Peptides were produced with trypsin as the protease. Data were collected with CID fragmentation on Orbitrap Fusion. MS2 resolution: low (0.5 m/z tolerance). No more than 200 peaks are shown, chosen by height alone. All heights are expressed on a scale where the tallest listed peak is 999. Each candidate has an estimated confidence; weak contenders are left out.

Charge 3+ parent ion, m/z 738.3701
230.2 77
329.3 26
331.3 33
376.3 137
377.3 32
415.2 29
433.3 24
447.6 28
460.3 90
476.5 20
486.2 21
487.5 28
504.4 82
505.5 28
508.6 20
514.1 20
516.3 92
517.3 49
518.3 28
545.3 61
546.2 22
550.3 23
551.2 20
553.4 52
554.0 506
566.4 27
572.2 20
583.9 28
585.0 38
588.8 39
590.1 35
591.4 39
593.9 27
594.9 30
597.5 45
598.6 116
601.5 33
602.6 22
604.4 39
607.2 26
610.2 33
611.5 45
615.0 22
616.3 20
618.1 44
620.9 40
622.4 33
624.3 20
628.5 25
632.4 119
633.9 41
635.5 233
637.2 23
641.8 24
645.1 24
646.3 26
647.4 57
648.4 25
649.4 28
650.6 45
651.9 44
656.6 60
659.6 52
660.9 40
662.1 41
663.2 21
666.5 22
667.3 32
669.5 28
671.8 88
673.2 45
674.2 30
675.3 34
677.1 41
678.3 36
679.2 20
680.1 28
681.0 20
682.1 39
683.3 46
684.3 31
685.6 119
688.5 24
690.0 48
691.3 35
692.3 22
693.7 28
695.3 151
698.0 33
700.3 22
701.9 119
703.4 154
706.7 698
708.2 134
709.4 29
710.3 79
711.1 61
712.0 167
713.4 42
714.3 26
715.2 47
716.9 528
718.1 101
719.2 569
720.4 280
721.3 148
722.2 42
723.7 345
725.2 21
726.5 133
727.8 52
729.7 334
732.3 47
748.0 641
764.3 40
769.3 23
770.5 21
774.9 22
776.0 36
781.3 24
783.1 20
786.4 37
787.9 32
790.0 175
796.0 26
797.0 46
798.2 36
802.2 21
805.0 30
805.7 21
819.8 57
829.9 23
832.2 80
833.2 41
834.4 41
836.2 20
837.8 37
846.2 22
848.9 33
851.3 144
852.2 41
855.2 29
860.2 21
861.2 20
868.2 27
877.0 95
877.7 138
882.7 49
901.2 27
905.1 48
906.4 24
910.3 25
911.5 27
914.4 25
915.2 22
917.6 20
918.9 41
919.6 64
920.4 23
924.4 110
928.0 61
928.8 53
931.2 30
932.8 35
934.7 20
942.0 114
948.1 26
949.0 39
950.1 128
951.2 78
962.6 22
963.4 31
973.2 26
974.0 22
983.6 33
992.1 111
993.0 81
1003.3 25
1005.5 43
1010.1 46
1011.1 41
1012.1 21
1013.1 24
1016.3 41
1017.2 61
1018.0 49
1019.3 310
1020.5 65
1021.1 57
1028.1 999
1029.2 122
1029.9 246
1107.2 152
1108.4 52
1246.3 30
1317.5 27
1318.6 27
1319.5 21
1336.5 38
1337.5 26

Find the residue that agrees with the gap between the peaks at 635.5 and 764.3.
Gap 128.8: glutamate (E), residue mass 129.0.

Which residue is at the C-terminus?
That is lysine (K).

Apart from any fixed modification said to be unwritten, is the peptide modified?
Yes, record a TMT 6/10/11-plex tag on the N-terminus, carbamidomethylation on C7 and a TMT 6/10/11-plex tag on K15.

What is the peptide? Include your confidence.
1. (+229.16)-TEGSDLC(+57.02)DRVSEMQK(+229.16) (almost certain)

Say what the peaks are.
y1 376.3 | y2 504.4 | y3 635.5 | y4 764.3 | y5 851.3 | y10²⁺ 748.0 | y13²⁺ 877.7 | y14²⁺ 942.0 | b2 460.3 | b5 719.2 | b6 832.2 | b7 992.1 | b8 1107.2 | b9²⁺ 632.4 | b12²⁺ 790.0 | y7²⁺ or b8²⁺ 554.0 | y1 M+1 377.3 | y2 M+1 505.5 | b5 M+1 720.4 | b6 M+1 833.2 | y5 M+1 852.2 | b7 M+1 993.0

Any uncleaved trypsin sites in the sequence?
Count: 1. Location: after R9.

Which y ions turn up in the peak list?
y1, y2, y3, y4, y5, y10, y13 and y14.

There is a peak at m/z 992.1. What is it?
The m/z 992.1 peak is b7, meaning the first 7 residues (TEGSDLC), charge 1+.

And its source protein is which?
Dolichyl-diphosphooligosaccharide--protein glycosyltransferase subunit 1 (RPN1, P04843), residues 539 to 553.